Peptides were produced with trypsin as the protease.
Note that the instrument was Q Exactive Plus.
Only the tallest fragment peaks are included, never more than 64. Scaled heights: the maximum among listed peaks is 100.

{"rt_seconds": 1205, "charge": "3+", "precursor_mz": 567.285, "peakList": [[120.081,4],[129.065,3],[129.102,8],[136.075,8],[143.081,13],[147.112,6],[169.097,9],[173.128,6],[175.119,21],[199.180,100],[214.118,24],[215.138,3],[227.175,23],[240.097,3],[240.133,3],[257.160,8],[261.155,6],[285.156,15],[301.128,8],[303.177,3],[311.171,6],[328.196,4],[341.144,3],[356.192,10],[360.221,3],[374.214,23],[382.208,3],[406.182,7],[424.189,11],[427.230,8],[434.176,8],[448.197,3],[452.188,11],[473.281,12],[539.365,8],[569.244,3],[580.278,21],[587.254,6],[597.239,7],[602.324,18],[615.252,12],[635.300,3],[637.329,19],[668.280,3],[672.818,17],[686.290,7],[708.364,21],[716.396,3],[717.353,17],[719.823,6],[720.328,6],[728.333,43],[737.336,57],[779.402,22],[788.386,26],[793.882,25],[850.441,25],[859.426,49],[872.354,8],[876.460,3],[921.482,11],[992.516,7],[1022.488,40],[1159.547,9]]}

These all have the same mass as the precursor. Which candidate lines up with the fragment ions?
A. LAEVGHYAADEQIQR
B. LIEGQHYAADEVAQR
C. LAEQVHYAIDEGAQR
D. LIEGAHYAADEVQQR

B, i.e. LIEGQHYAADEVAQR. Tally of matched b and y ions: 5 for A, 15 for B, 10 for C and 8 for D.

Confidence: confident
Identified fragments: y1 (175.119) | y2 (303.177) | y3 (374.214) | y4 (473.281) | y5 (602.324) | y6 (717.353) | y7 (788.386) | y8 (859.426) | y9 (1022.488) | y10 (1159.547) | y10++ (580.278) | y12++ (672.818) | y13++ (737.336) | y14++ (793.882) | b2 (227.175) | y11-H2O++ (635.300) | y13-H2O++ (728.333) | a2 (199.180) | int. AA (143.081) | int. HY (301.128) | int. EGQH (452.188) | imm Y (136.075)